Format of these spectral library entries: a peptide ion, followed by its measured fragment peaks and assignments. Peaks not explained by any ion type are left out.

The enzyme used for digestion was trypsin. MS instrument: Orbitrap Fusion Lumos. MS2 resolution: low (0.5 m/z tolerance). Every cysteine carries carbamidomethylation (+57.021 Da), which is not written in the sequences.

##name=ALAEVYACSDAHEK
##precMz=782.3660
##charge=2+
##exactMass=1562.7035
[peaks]
110.3 [50%] <imm H>
129.2 [45%] <y1-18>
136.2 [56%] <imm Y>
147.2 [26%] <y1>
157.1 [83%] <a2>
185.1 [100%] <b2>
256.2 [74%] <b3>
357.3 [24%] <a4>
385.2 [67%] <b4>
386.3 [20%] <b4 isotope>
413.2 [46%] <y3>
459.3 [30%] <y8^2>
484.3 [39%] <y4 or b5>
846.3 [37%] <y7>
917.4 [67%] <y8>
947.5 [19%] <b9-18>
965.5 [88%] <b9>
1080.5 [61%] <y9 or b10>
Assignment confidence: fairly high